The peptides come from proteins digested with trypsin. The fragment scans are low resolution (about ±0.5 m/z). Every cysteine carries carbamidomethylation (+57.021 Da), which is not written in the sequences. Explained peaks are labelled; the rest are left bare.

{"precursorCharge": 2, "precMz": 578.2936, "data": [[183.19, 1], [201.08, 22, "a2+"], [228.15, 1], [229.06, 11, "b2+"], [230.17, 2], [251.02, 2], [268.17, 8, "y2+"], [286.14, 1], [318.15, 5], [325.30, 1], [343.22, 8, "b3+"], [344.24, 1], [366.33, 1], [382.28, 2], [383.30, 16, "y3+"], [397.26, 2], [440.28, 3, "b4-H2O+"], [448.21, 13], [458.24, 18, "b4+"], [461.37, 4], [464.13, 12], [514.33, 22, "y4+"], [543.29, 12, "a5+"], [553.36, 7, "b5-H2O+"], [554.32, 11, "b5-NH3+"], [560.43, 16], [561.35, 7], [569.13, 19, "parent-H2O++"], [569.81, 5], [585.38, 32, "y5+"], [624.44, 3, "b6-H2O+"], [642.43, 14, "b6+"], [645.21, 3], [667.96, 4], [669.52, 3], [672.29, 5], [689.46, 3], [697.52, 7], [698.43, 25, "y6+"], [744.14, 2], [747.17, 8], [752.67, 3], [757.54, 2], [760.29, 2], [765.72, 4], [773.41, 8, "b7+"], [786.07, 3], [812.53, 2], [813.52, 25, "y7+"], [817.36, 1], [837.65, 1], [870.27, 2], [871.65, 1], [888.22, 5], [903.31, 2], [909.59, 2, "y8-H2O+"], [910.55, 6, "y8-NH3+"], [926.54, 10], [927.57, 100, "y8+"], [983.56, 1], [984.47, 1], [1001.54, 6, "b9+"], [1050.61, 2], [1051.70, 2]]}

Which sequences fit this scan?
DINDIAMDLK(+8.01)
Estimated confidence: 0.99